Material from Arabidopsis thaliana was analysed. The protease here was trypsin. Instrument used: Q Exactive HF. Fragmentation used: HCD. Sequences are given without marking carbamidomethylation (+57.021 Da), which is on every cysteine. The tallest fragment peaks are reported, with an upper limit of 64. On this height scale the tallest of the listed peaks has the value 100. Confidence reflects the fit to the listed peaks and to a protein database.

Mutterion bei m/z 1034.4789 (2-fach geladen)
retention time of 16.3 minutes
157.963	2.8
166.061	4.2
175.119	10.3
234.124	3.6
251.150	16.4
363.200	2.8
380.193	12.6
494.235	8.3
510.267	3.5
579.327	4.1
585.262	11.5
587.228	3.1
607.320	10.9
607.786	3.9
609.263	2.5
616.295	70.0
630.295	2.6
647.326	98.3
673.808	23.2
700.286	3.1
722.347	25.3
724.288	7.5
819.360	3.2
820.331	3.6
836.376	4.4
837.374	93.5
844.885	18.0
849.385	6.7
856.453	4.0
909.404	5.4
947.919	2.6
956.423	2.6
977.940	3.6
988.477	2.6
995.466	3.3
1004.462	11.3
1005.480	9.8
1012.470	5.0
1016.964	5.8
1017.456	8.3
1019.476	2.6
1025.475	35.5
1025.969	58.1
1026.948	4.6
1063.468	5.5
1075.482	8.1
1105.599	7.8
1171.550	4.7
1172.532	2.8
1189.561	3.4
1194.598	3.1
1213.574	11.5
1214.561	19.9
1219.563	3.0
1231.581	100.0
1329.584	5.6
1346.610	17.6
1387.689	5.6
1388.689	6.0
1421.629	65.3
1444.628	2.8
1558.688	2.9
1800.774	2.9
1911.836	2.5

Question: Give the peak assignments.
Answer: 175.119 (y1 +R), 363.200 (y3 +ST), 510.267 (y4 +F), 647.326 (y5 +H), 849.385 (y7 +SD), 1005.480 (y8 +R), 1231.581 (y10 +PE), 616.295 (y10 2+), 1346.610 (y11 +D), 673.808 (y11 2+), 844.885 (y14 2+ +NID), 909.404 (y15 2+ +E), 977.940 (y16 2+ +H), 251.150 (b2 +IH), 380.193 (b3 +E), 494.235 (b4 +N), 607.320 (b5 +I), 722.347 (b6 +D), 837.374 (b7 +D), 1063.468 (b9 +PE), 1219.563 (b10 +R), 1421.629 (b12 +SD), 1558.688 (b13 +H), 630.295 (y5-NH3), 1213.574 (y10-H2O), 1214.561 (y10-NH3), 607.786 (y10-NH3 2+), 1329.584 (y11-NH3), 836.376 (y14-NH3 2+), 1800.774 (y15-NH3), 819.360 (b7-H2O), 579.327 (a5), 1025.475 (prec-H2O 2+), 1025.969 (prec-NH3 2+), 585.262 (PERSD internal)

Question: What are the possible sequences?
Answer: {"IHENIDDPERSDHFSTR": "99%"}